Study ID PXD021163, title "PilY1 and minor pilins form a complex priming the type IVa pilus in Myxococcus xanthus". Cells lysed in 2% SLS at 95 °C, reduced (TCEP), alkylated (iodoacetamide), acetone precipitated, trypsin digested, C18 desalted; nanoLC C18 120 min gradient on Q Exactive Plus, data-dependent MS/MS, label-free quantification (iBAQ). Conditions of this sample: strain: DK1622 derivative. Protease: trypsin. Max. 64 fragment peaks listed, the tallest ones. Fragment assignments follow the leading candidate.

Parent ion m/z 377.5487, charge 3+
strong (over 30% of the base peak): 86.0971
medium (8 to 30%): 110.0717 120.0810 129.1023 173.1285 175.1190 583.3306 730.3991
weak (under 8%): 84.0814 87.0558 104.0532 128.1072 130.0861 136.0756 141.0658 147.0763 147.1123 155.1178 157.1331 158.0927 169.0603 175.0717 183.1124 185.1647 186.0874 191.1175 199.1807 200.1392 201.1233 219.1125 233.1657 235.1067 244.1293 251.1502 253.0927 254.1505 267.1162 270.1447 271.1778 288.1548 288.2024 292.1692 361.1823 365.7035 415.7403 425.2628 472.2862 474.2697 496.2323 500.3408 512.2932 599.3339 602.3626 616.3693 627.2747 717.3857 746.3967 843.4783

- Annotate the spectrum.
  175.1190 -> y1 +R | 288.2024 -> y2 +L | 425.2628 -> y3 +H | 512.2932 -> y4 +S | 583.3306 -> y5 +A | 292.1692 -> y5(2+) | 730.3991 -> y6 +F | 365.7035 -> y6(2+) | 843.4783 -> y7 +I | 201.1233 -> b2 +IS | 288.1548 -> b3 +S | 158.0927 -> y1-NH3 | 271.1778 -> y2-NH3 | 183.1124 -> b2-H2O | 270.1447 -> b3-H2O | 173.1285 -> a2 | 147.0763 -> SS-CO internal | 175.0717 -> SS internal | 191.1175 -> FA-CO internal | 219.1125 -> FA internal | 251.1502 -> HL internal | 86.0971 -> imm. L/I | 110.0717 -> imm. H | 120.0810 -> imm. F

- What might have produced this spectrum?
  ISSIFASHLR (prob. 99%)

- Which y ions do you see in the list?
  y1, y2, y3, y4, y5, y6 and y7.